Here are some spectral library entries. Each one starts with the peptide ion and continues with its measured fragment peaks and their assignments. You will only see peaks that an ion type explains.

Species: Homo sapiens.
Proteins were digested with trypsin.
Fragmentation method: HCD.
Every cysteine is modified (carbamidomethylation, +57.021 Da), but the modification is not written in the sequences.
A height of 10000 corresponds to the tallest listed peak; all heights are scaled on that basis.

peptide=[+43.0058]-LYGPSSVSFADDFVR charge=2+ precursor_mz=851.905
185.092; 547 "int. PS"
221.091; 231 "int. YG"
224.102; 276 "int. GPS-H2O"
242.112; 448 "int. GPS"
254.113; 427 "int. PSS-H2O"
272.123; 213 "int. PSS"
274.185; 238 "y2"
320.160; 1216 "b2"
329.144; 188 "int. GPSS"
334.175; 398 "int. VSF"
371.191; 267 "int. PSSV"
377.181; 1334 "b3"
405.175; 588 "int. YGPS"
421.254; 973 "y3"
536.282; 907 "y4"
562.771; 350 "y10-H2O++"
651.308; 1074 "y5"
654.815; 437 "y12-H2O++"
663.818; 3804 "y12++"
683.326; 287 "y13-H2O++"
692.328; 1517 "y13++"
722.344; 2134 "y6"
764.857; 297 "y14-H2O++"
773.860; 1559 "y14++"
869.412; 2649 "y7"
938.426; 281 "y8-H2O"
956.444; 10000 "y8"
1055.513; 2871 "y9"
1142.546; 2360 "y10"
1211.564; 197 "y11-H2O"
1229.577; 1406 "y11"
1326.629; 2776 "y12"
1383.651; 1945 "y13"
1546.714; 554 "y14"
How sure: 99%

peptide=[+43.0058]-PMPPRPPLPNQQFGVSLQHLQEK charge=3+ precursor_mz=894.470
120.081; 5008 "immonium F"
129.102; 6222 "y1-H2O"
130.086; 2082 "y1-NH3"
141.065; 9897 "b1"
147.112; 3846 "y1"
244.111; 2112 "a2"
272.105; 1538 "b2"
300.189; 1016 "int. VSL"
499.287; 1422 "y4-H2O"
517.297; 1600 "y4"
604.309; 1414 "b5-H2O"
643.346; 1532 "y11++"
654.351; 1674 "y5"
804.107; 1586 "y21+++"
929.501; 6816 "b8"
982.534; 4062 "y8"
1030.553; 1382 "y18++"
1138.630; 3795 "y10"
1140.603; 1553 "b10"
1205.654; 10000 "y21++"
1285.689; 4108 "y11"
How sure: 99%